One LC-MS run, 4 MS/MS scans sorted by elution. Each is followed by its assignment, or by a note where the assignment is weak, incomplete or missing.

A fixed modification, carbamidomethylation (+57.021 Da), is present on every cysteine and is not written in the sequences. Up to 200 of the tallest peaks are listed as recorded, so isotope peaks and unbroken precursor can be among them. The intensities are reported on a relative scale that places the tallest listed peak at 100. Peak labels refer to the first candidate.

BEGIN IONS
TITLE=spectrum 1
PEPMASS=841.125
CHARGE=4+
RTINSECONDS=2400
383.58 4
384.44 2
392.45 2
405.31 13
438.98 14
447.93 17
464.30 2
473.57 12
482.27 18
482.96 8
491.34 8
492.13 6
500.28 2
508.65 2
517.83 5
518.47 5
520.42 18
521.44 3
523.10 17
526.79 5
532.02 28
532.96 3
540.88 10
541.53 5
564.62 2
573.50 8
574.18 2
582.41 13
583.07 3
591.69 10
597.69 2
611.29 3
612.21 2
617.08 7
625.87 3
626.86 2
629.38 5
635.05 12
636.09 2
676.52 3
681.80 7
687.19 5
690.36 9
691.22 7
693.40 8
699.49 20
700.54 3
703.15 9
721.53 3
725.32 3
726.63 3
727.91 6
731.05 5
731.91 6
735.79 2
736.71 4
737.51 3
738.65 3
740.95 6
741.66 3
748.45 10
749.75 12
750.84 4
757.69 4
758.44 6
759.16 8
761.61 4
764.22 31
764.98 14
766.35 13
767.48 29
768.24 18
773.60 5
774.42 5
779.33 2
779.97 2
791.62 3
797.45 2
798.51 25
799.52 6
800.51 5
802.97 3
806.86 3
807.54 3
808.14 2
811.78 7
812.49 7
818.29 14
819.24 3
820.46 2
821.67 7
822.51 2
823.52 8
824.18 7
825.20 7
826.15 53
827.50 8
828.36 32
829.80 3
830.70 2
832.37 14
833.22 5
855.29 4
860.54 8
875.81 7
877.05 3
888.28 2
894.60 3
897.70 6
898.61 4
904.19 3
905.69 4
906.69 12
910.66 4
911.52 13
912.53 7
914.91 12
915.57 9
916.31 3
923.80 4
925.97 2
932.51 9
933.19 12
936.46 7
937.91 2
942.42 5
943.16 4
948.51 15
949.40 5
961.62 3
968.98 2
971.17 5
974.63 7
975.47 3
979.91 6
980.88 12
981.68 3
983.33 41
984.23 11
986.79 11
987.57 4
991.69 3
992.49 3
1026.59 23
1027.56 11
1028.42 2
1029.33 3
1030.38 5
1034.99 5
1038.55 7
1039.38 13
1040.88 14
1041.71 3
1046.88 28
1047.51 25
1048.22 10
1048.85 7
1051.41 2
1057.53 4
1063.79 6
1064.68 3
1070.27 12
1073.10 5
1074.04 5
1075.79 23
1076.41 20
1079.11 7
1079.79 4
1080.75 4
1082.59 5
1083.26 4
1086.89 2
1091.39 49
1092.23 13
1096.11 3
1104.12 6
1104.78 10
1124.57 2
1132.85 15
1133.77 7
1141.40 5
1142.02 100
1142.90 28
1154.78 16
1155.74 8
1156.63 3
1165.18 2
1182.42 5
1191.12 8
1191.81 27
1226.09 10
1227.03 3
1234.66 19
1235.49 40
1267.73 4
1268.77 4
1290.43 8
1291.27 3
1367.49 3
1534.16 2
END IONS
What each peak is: [(405.31, "y3"), (447.93, "b7 2+"), (500.28, "b4"), (520.42, "y4"), (521.44, "y4 iso1"), (540.88, "b9 2+"), (591.69, "b10 2+"), (629.38, "b5"), (703.15, "y11 2+"), (748.45, "b6-H2O"), (766.35, "b6"), (767.48, "y12 2+"), (798.51, "y6"), (799.52, "y6 iso1"), (911.52, "y7"), (912.53, "y7 iso1"), (914.91, "b16 2+"), (932.51, "y15 2+"), (948.51, "b24 3+"), (983.33, "y16 2+"), (986.79, "b25 3+"), (1026.59, "y8"), (1027.56, "y8 iso1"), (1075.79, "y27 3+"), (1091.39, "y18 2+"), (1104.78, "b19 2+"), (1154.78, "y9"), (1155.74, "y9 iso1"), (1191.12, "y20 2+"), (1234.66, "y21 2+"), (1267.73, "y10"), (1268.77, "b11")]
Candidate: HSFQEHQSVTSETNTDEHIKDIYDDTER
Conf.: firm, 99%
Alternative assignments: n/a
Protein's organism: Saccharomyces cerevisiae

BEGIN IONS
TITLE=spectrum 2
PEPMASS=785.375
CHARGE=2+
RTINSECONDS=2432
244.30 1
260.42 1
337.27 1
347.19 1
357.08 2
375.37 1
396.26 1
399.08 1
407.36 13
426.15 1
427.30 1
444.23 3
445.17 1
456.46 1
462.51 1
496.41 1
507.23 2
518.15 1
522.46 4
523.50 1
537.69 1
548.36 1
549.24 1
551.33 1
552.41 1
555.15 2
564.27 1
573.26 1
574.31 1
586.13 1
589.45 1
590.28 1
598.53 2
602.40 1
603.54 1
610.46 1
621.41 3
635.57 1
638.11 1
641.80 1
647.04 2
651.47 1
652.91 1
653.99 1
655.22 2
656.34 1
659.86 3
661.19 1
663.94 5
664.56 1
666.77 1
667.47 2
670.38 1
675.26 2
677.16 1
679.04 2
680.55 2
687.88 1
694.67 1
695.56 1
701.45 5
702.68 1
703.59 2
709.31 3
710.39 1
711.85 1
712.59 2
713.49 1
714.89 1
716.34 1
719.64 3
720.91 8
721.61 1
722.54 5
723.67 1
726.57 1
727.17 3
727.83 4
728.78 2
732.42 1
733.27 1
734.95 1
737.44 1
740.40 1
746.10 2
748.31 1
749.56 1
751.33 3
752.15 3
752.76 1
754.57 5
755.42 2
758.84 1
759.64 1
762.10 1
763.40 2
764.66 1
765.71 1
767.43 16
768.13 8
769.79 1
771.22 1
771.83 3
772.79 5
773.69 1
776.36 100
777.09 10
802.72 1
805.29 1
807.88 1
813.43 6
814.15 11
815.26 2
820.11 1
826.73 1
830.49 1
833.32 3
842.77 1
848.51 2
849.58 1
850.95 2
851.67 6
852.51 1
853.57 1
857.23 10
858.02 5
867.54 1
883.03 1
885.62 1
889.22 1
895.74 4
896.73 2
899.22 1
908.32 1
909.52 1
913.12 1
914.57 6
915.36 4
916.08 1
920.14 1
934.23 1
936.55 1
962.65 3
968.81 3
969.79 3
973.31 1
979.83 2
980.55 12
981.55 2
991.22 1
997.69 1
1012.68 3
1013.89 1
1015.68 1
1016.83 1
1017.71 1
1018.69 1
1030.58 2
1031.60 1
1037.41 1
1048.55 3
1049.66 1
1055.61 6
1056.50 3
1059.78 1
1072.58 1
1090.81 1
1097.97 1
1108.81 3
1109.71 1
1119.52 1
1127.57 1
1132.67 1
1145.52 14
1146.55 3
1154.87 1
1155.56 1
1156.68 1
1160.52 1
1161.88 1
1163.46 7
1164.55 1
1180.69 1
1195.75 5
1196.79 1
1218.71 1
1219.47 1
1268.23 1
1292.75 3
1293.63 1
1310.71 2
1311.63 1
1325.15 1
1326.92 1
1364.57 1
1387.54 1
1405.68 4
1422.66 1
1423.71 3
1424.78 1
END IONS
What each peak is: [(407.36, "y3"), (444.23, "b4-H2O"), (445.17, "b4-H2O iso1"), (522.46, "y4"), (523.50, "y4 iso1"), (555.15, "y9 2+"), (621.41, "y5"), (663.94, "y11 2+"), (701.45, "b6-H2O"), (720.91, "y12 2+"), (722.54, "y6"), (723.67, "y6 iso1"), (776.36, "precursor-H2O 2+"), (851.67, "y7"), (852.51, "y7 iso1"), (962.65, "y8-H2O"), (980.55, "y8"), (981.55, "y8 iso1"), (1030.58, "b9-H2O"), (1031.60, "b9-H2O iso1"), (1048.55, "b9"), (1049.66, "b9 iso1"), (1108.81, "y9"), (1109.71, "y9 iso1"), (1145.52, "b10-H2O"), (1163.46, "b10"), (1164.55, "b10 iso1"), (1195.75, "y10"), (1196.79, "y10 iso1"), (1292.75, "b11-H2O"), (1293.63, "b11-H2O iso1"), (1310.71, "b11"), (1311.63, "b11 iso1"), (1405.68, "b12-H2O")]
Candidate: ENMSKEETVDFIK
Conf.: firm, 99%
Alternative assignments: n/a
Protein's organism: Saccharomyces cerevisiae

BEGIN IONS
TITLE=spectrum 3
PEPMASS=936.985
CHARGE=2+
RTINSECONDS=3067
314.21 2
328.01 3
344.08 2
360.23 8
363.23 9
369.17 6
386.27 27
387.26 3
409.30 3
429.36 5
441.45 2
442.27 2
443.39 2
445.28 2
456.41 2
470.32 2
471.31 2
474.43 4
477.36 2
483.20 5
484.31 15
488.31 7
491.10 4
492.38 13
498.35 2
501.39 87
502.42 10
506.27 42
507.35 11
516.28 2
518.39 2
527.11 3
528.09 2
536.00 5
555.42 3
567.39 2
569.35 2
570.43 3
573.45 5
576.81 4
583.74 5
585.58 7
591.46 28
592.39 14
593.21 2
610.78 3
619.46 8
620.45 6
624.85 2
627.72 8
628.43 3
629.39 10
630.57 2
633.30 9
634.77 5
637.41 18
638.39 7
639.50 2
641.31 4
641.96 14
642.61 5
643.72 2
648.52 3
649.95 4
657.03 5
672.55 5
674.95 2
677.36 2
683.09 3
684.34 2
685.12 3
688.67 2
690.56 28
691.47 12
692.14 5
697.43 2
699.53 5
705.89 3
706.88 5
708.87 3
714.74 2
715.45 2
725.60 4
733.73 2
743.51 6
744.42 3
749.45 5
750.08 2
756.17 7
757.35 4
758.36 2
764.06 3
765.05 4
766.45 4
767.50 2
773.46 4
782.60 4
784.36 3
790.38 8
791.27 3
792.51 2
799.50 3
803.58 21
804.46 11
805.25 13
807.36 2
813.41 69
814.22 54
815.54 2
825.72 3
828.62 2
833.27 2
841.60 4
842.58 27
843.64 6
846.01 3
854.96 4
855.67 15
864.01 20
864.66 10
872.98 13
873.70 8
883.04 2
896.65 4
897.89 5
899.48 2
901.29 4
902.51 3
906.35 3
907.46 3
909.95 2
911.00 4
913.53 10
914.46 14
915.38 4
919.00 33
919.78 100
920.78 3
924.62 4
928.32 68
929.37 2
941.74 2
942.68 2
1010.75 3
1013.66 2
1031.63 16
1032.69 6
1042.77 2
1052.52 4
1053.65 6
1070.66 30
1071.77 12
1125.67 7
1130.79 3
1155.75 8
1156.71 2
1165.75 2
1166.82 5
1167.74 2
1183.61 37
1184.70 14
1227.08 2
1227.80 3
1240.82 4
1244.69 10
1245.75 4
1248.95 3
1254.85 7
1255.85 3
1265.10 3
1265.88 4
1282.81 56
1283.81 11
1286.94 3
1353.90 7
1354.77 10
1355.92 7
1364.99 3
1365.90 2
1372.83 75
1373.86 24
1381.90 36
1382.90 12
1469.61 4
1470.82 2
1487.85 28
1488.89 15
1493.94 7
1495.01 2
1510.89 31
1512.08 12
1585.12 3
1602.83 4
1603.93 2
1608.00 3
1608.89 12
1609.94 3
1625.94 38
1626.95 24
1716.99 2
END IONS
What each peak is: [(363.23, "y3"), (386.27, "b3"), (387.26, "b3 iso1"), (484.31, "b4-NH3"), (492.38, "y4"), (501.39, "b4"), (502.42, "b4 iso1"), (573.45, "y5-H2O"), (591.46, "y5"), (592.39, "y5 iso1"), (629.39, "b5"), (630.57, "b5 iso1"), (641.96, "b11 2+"), (690.56, "y6"), (691.47, "y6 iso1"), (715.45, "a6"), (743.51, "b6"), (744.42, "b6 iso1"), (803.58, "y7"), (804.46, "y7 iso1"), (813.41, "b14 2+"), (842.58, "b7"), (843.64, "b7 iso1"), (864.01, "b15 2+"), (924.62, "b8-NH3"), (928.32, "precursor-H2O 2+"), (1013.66, "y9-H2O"), (1031.63, "y9"), (1032.69, "y9 iso1"), (1053.65, "b9-NH3"), (1070.66, "b9"), (1071.77, "b9 iso1"), (1130.79, "y10"), (1155.75, "a10"), (1165.75, "b10-H2O"), (1183.61, "b10"), (1184.70, "b10 iso1"), (1227.80, "y11-NH3"), (1244.69, "y11"), (1245.75, "y11 iso1"), (1282.81, "b11"), (1283.81, "b11 iso1"), (1372.83, "y12"), (1373.86, "y12 iso1"), (1381.90, "b12"), (1382.90, "b12 iso1"), (1487.85, "y13"), (1488.89, "y13 iso1"), (1493.94, "b13-NH3"), (1495.01, "b13-NH3 iso1"), (1510.89, "b13"), (1512.08, "b13 iso1"), (1608.00, "b14-H2O"), (1608.89, "b14-NH3"), (1609.94, "b14-NH3 iso1"), (1625.94, "b14"), (1626.95, "b14 iso1"), (1716.99, "y15")]
Candidate: RNDDKNVVEIVVEDTK
Conf.: firm, 99%
Alternative assignments: n/a
Protein's organism: Saccharomyces cerevisiae

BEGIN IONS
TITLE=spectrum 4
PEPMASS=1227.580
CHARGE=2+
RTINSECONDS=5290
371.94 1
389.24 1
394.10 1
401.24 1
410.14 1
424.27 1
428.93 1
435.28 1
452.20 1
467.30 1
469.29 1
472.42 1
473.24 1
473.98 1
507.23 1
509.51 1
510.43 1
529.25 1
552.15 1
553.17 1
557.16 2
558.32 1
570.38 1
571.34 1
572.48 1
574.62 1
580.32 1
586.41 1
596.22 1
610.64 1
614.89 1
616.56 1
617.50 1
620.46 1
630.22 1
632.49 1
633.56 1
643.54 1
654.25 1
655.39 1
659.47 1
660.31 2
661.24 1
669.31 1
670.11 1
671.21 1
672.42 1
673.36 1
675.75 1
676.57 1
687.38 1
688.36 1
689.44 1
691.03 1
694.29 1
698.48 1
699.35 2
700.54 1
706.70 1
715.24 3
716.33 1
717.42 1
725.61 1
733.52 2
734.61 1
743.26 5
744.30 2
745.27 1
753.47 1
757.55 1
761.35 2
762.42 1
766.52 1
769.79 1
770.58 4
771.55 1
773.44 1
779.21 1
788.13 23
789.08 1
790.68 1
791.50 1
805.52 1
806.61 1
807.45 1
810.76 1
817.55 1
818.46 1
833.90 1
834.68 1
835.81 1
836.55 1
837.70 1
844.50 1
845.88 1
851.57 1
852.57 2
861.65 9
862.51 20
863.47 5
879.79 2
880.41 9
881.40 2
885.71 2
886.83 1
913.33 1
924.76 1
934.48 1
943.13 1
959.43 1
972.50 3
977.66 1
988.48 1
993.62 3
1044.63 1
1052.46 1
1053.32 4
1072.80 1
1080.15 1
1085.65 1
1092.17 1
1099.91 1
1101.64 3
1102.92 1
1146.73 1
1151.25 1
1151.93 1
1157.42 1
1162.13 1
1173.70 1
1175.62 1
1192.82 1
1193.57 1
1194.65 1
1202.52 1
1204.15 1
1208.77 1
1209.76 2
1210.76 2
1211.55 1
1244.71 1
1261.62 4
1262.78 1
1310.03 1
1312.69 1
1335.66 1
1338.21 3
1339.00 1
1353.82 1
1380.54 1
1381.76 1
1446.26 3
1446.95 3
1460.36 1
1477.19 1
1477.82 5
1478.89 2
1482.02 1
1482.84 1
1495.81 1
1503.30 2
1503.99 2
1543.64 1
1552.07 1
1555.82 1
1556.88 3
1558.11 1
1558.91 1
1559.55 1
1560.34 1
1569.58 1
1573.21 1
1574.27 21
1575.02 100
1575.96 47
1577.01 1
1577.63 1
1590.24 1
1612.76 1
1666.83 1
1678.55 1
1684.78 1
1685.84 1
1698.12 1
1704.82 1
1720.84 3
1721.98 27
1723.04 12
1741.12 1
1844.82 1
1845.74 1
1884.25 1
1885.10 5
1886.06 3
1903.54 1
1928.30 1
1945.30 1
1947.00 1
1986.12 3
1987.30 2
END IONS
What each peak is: no ion series assigned
Candidate: no confident match

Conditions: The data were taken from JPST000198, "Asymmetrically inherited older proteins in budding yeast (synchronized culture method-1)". Organism of origin: Saccharomyces cerevisiae. The study looks for older proteins that are asymmetrically kept by budding yeast mother cells during division. Cells were synchronized in G1 with alpha-factor mating pheromone, then grown through one cycle while newly made proteins were labelled with a stable isotope amino acid. Mother and daughter cells were then separated and analysed in three datasets, each split into fractions. The sample: material: daughter cells; treatment: alpha-factor synchronization; time: one cell cycle after G1 release; fraction: fraction 4. Peptides were generated by digestion with trypsin. MS used: LTQ Orbitrap. Fragment masses are of low resolution, good to about 0.5 m/z.